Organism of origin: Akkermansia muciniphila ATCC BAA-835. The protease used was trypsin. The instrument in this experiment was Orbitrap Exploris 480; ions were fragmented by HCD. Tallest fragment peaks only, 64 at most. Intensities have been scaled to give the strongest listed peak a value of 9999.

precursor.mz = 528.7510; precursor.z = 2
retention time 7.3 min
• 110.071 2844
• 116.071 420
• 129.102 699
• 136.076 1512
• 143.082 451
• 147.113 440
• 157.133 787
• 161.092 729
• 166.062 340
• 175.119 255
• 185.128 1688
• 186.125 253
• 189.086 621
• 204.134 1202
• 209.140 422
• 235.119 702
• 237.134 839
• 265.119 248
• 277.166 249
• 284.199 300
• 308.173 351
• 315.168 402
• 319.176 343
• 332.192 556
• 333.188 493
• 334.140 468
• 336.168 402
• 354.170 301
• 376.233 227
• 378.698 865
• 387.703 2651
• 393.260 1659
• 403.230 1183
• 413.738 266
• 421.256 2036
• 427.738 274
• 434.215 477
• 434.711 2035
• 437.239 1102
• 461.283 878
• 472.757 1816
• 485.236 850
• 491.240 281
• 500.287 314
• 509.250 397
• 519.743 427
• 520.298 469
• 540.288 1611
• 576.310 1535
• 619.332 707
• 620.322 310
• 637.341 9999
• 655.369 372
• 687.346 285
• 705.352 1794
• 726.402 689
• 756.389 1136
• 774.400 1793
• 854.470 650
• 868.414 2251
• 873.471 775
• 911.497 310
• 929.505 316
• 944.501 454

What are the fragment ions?
136.08 is Imm-Y, 161.09 is a2, 175.12 is y1, 189.09 is b2, 315.17 is int(DKA), 333.19 is y3, 334.14 is b3-18, 434.71 is y7(2+), 461.28 is y4, 485.24 is y8(2+), 519.74 is p-18(2+), 576.31 is y5, 687.35 is y6-18, 705.35 is y6, 868.41 is y7

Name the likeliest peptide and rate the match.
STYEDKASR 0.99
Apparently also in the isolation window: LAVHPHAQGK (2+, m/z 529.30): 147.11 is y1, 185.13 is b2, 204.13 is y2, 284.20 is b3, 332.19 is y3, 403.23 is y4, 421.26 is b4, 540.29 is y5, 637.34 is y6, 655.37 is b6, 726.40 is b7, 774.40 is y7, 873.47 is y8, 944.50 is y9